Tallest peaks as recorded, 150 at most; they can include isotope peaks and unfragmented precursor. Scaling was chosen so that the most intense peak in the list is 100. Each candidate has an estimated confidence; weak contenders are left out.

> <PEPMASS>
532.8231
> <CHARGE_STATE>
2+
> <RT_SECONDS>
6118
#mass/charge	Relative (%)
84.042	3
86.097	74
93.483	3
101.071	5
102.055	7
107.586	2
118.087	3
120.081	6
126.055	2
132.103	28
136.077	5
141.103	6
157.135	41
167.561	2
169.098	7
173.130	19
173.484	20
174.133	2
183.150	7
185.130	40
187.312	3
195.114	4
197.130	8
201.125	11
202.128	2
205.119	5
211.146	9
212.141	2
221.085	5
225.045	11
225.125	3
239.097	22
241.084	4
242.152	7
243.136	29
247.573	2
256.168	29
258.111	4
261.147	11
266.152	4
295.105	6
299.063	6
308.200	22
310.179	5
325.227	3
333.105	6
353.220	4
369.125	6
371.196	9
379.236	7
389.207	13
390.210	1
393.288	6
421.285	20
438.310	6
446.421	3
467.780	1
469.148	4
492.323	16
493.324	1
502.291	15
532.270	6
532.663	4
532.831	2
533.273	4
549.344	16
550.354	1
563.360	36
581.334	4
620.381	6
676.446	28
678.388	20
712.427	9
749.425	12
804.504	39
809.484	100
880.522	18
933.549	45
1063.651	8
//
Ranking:
  AIAPPLLQEL, 99%
PTMs: none
Formula: C50H85N11O14
Mass error: +3.7 ppm
Matched intensity: 74%
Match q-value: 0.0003
Protein: Fatty acid synthase (FASN, P49327)
Location: 689-698
Protein's organism: Homo sapiens
Residues whose order the peaks leave open: A1-I2, P5-L6
Marked peaks: 132.103 y1, 261.147 y2, 389.207 y3, 502.291 y4, 712.427 y6, 809.484 y7, 880.522 y8, 185.130 b2, 256.168 b3, 353.220 b4, 563.360 b6, 676.446 b7, 804.504 b8, 933.549 b9, 243.136 y2-H2O, 371.196 y3-H2O, 157.135 a2, 325.227 a4, 141.103 int. AP-CO, 169.098 int. AP, 183.150 int. PL-CO, 195.114 int. PP, 211.146 int. PL, 242.152 int. LQ, 258.111 int. QE, 266.152 int. APP, 308.200 int. PPL, 379.236 int. IAPP, 421.285 int. PPLL, 549.344 int. PPLLQ, 581.334 int. PLLQE, 678.388 int. PPLLQE, 86.097 L/I immonium, 101.071 Q immonium, 102.055 E immonium, 390.210 y3 isotope

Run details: The sample was sourced from Homo sapiens. Experimental condition: run type: fraction series; strain: SK-N-MC expressing HLA-A*02:01; material: cells; health: Ewing sarcoma; treatment: untreated; extract: HLA class I peptides (bb7.2 immunoprecipitation); fraction: 6. Take into account that no protease digestion was applied to these peptides. MS instrument: Orbitrap Fusion.